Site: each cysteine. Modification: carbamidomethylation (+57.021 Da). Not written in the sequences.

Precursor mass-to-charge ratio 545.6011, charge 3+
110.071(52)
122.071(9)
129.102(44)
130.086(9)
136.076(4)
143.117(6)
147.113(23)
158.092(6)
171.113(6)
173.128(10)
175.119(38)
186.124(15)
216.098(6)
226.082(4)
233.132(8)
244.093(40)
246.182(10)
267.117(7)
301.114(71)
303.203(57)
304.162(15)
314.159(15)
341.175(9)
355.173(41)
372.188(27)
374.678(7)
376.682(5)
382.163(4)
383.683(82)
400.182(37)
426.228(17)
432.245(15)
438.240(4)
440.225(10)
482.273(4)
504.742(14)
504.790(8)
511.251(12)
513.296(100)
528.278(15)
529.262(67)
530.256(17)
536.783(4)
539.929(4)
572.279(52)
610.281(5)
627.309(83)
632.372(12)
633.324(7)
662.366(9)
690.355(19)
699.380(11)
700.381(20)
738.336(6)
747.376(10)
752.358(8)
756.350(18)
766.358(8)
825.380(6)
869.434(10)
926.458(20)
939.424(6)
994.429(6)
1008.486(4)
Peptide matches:
1. RNSVDHGIEPPEER (confidence 99%)
Chemical formula: C67H107N23O25; Monoisotopic mass: 1633.7808 Da; Mass error: +0.4 ppm; Backbone bonds with an ion: 8 of 13; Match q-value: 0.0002; Source protein: Chemotaxis protein CheA (GQ588_11660, A0A857DPU8); Observed mass: 1633.781 Da; Termini: one end was not made by the enzyme; Residues the ladder does not order: R1-D5, P11-E12
Peak labels: 110.071 = H immonium; 158.092 = y1-NH3; 175.119 = y1; 304.162 = y2; 314.159 = y5++; 355.173 = b6++; 374.678 = b7-H2O++; 383.683 = b7++; 440.225 = b8++; 504.742 = b9++; 530.256 = y4; 539.929 = precursor-NH3+++; 572.279 = b5; 610.281 = y5-NH3; 627.309 = y5; 738.336 = y6-H2O; 756.350 = y6; 766.358 = b7; 869.434 = y7; 926.458 = y8; 1008.486 = b9

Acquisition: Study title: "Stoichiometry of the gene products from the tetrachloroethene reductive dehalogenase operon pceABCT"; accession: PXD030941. Biological source: Dehalobacter restrictus. Proteolytic enzyme: trypsin. Spectra from Orbitrap Exploris 480, fragmentation method HCD.